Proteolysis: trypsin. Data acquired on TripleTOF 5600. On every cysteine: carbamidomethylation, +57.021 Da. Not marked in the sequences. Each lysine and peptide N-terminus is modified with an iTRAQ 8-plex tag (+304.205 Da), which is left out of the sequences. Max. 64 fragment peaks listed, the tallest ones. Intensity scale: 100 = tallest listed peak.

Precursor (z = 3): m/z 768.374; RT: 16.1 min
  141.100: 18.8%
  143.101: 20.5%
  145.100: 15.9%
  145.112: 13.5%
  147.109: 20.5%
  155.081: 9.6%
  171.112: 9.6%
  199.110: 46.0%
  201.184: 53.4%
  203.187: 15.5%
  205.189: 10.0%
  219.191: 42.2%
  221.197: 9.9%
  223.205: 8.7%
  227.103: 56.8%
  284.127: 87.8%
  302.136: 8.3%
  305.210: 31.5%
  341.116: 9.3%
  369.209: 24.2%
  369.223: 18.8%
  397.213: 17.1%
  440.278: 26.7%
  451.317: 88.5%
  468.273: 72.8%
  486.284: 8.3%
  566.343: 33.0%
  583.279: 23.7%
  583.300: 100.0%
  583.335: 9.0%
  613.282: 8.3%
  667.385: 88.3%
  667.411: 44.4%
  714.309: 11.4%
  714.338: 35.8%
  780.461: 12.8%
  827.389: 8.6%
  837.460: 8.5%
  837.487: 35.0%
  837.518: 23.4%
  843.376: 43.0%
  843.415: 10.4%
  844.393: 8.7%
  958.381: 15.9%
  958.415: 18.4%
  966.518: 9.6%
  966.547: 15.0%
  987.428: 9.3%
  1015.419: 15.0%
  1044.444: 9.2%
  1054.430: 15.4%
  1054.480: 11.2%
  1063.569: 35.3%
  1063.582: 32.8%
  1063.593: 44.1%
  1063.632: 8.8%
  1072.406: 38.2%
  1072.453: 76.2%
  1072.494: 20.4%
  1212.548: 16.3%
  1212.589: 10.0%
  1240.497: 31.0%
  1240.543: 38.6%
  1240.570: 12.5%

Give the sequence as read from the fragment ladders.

The precursor sits at m/z 768.374 with charge 3+, so the neutral mass is 2302.100 Da.

Reading from the C-terminal end, the y series starts at water plus a proton (19.018):
y1 451.317: +432.299 = K(+304.21)
y2 566.343: +115.026 = D
y3 667.385: +101.042 = T
y5 837.487: +170.102 = a gap (could be A + V, or G + L/I, in either order)
y6 966.547: +129.060 = E
y7 1063.593: +97.046 = P
Remainder from the last y ion to MH+: 1239.51 = a gap, left open

The b series goes from the N-terminus, and its starting value is a proton (1.007):
b1 468.273: +467.266 = Y with the terminal +304.21
b2 583.300: +115.027 = tentatively D
b3 714.338: +131.038 = M
b4 843.376: +129.038 = E
b5 958.415: +115.039 = tentatively D
b6 1015.419: +57.004 = G
b7 1072.453: +57.034 = G
b9 1240.543: +168.090 = a gap (could be A + P, in either order)

These steps get as far as Y[115.027 Da]ME[115.039 Da]GG[168.090 Da]PE[170.102 Da]TDK, leaving the gaps open.

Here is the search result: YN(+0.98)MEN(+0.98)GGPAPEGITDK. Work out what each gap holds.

Gap 115.027 -> N(+0.98) (115.027)
Gap 115.039 -> N(+0.98) (115.027)
Gap 168.090 -> PA (168.090)
Gap 170.102 -> GI (170.106)
Total: 2302.125 Da calculated, 2302.100 Da from the precursor.

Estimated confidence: firm
Peak annotations: y1 451.317 | y2 566.343 | y3 667.385 | y5 837.487 | y6 966.547 | y7 1063.593 | b1 468.273 | b2 583.300 | b3 714.338 | b4 843.376 | b5 958.415 | b6 1015.419 | b7 1072.453 | b9 1240.543 | b7-H2O 1054.430 | a1 440.278 | a9 1212.548 | internal GP 155.081 | internal GI 171.112 | internal PE 227.103 | internal PEGITD 613.282 | whole tag 305.210